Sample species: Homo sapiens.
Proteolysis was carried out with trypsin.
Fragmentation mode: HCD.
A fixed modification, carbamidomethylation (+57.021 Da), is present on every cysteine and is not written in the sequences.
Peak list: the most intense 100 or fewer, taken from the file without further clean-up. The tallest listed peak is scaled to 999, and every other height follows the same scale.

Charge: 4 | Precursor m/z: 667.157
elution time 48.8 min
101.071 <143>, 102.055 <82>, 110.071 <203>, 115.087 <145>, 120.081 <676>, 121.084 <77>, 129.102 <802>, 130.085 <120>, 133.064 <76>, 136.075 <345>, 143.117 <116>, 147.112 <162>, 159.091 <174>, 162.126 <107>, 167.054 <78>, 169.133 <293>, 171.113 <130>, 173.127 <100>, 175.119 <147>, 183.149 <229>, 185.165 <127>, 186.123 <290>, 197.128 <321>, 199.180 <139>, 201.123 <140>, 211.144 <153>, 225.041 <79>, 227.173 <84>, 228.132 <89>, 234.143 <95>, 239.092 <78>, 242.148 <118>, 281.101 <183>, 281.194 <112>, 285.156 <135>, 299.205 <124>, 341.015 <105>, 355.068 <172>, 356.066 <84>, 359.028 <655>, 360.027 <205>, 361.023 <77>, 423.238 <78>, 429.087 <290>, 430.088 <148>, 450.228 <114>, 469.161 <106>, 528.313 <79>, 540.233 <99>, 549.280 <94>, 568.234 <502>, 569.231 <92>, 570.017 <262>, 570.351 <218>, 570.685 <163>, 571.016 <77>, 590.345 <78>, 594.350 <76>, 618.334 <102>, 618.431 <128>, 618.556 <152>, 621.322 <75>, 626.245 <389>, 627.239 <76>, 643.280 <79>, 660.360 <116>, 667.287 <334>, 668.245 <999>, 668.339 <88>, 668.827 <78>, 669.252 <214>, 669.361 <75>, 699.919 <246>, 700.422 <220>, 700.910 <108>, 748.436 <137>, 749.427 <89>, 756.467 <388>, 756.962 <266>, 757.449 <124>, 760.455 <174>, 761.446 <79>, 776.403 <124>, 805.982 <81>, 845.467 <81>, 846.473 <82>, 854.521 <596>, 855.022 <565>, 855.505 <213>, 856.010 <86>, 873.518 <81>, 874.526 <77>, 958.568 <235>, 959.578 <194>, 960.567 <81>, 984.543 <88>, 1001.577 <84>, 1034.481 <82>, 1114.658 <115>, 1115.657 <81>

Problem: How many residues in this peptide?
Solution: 26 residues long.

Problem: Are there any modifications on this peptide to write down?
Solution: No modifications to list.

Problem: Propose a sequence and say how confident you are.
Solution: GKLPPGPTPLPVIGNILQIGIKDISK
How sure: very high

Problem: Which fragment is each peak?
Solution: 101.071 immonium Q, 129.102 y1-H2O+, 130.085 y1-NH3+, 147.112 y1+, 186.123 b2+, 234.143 y2+, 281.194 b3-H2O+, 285.156 int IGN, 299.205 b3+, 423.238 b9++, 528.313 b11++, 570.017 y16+++, 570.351 y16+++ M+1, 570.685 y16+++ M+2, 571.016 y16+++ M+3, 590.345 y5+, 699.919 y13++, 700.422 y13++ M+1, 748.436 b8+, 756.467 y14++, 756.962 y14++ M+1, 757.449 y22+++, 760.455 y7+, 805.982 y15++, 854.521 y16++, 855.022 y16++ M+1, 958.568 b10+, 959.578 b10+ M+1, 1001.577 y9+, 1114.658 y10+, 1115.657 y10+ M+1

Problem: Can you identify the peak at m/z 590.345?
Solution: The peak at m/z 590.345 is the ion y5+, which here means the last 5 residues (KDISK), charge 1+.